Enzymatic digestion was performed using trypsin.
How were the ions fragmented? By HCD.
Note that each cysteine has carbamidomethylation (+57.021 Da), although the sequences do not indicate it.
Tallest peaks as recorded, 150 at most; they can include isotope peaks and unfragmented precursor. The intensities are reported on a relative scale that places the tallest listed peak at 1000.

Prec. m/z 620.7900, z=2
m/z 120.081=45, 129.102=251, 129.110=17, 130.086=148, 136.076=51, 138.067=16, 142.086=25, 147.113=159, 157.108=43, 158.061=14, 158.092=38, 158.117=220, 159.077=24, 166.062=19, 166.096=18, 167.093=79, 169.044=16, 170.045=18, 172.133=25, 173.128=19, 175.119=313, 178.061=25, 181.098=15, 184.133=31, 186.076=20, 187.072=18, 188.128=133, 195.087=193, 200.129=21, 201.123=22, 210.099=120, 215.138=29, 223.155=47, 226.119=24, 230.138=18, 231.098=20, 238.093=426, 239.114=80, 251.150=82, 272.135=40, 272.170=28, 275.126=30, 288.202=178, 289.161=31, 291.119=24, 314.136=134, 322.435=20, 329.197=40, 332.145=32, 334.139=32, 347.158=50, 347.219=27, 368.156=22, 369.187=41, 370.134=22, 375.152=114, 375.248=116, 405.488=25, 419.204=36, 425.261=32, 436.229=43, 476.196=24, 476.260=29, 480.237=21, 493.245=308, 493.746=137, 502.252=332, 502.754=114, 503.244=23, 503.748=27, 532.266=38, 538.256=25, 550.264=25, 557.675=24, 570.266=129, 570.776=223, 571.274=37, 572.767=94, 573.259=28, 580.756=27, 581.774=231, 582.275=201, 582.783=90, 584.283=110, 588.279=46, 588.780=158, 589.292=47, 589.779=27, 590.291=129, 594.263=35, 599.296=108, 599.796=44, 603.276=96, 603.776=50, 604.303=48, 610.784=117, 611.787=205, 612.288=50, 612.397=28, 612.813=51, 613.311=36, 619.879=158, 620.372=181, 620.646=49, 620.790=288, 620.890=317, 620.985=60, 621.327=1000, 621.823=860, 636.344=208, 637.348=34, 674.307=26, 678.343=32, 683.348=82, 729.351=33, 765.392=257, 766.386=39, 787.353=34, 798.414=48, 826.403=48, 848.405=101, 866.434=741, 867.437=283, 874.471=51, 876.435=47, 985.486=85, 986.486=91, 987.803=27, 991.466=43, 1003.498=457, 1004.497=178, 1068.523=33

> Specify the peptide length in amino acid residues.
It has 10 residues.

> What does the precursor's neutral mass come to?
Neutral mass: 1239.565 Da; formula: (m/z − 1.00728) × 2.

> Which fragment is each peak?
y7 at 866.434, y8 at 1003.498, b2 at 238.093, y8^2 at 502.252, y1 at 175.119, y8-H2O^2 at 493.245, precursor^2 at 620.790, y7 M+1 at 867.437, y6 at 765.392, y9^2 at 570.776, y5 at 636.344, precursor-H2O^2 at 611.787, y8 M+1 at 1004.497, y8-H2O^2 M+1 at 493.746, internal-TET-H2O at 314.136, a2 at 210.099, b3 at 375.152, y8^2 M+1 at 502.754, y8-H2O M+1 at 986.486, y8-H2O at 985.486, internal-HT at 239.114, precursor-H2O^2 M+1 at 612.288, a3 at 347.158, imm. F at 120.081, y3 at 436.229, y1-H2O at 157.108, y2-NH3 at 272.135, y1-NH3 at 158.092, y9^2 M+1 at 571.274, y3-NH3 at 419.204, y5 M+1 at 637.348, b7-H2O at 787.353, internal-TET at 332.145, y2 at 289.161, internal-HH at 275.126, b4 at 476.196, internal-HTE at 368.156, internal-TV at 201.123, internal-TE at 231.098, internal-TV-CO at 173.128

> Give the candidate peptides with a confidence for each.
[+43.0058]-GHHTETVFNR - 99%